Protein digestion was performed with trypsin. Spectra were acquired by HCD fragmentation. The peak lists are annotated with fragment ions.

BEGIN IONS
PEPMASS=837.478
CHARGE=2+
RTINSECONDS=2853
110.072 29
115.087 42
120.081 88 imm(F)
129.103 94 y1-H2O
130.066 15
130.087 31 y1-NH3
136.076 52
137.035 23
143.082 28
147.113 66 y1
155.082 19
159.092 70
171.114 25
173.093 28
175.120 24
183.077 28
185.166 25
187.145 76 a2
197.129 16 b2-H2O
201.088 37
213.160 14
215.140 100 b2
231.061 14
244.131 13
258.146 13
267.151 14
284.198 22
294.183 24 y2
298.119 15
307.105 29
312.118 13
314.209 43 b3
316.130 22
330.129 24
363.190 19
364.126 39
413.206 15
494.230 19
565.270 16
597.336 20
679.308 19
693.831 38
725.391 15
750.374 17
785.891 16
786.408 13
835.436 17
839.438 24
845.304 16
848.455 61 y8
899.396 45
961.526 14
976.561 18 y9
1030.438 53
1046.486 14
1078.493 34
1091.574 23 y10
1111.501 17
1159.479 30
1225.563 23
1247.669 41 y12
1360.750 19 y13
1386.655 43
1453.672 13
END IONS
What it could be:
1. TIVLGVDKPGADLTFK | very strong, 99%
Modifications: none | Intensity explained: 36% | Stretches of unproven order: T1-I2, G5-V6, P9-T14